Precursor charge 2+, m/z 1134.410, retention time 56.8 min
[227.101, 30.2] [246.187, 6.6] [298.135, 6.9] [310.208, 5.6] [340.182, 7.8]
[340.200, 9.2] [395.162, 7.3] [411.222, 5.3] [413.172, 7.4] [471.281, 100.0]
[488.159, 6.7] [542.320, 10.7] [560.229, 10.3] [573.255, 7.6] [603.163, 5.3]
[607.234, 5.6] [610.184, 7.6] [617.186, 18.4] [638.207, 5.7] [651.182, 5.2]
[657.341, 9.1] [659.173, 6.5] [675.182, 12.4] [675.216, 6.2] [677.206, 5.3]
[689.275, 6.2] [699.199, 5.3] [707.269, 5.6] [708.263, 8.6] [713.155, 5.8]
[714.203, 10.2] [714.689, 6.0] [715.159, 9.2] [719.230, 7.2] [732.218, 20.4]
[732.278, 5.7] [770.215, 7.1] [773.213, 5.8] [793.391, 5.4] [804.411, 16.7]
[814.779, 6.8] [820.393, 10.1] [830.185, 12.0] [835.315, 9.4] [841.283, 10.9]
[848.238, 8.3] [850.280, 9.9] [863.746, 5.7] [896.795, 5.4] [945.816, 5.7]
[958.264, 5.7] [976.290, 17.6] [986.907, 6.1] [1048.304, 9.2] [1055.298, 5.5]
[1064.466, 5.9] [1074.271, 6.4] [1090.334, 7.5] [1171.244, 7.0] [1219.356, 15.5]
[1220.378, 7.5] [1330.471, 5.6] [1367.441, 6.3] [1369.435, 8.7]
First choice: GDMS[Phospho]DEDDENEFFDAPEII
Posterior probability: 0.99
Modified residues: phosphorylation on S4 | Bonds covered: 7 of 18 | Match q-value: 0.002 | Precursor neutral mass: 2266.805 Da | Termini: one end was not made by the enzyme | Stretches of unproven order: G1-E6, D8-E9, N10-F12, P16-I19
Interpreted peaks: 471.281 y4, 732.218 b7-H3PO4, 617.186 b6-H3PO4, 976.290 b9-H3PO4, 804.411 y7, 1219.356 b11-H3PO4, 830.185 b7, 542.320 y5, 715.159 b6, 657.341 y6, 1090.334 b10-H3PO4, 488.159 internal-DENE, 1074.271 b9, 411.222 internal-APEI

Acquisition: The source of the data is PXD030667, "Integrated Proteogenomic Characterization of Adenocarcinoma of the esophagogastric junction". In terms of species, the sample is from Homo sapiens. Proteins were subjected to digestion with trypsin. The mass spectrometer used for acquisition was autoflex.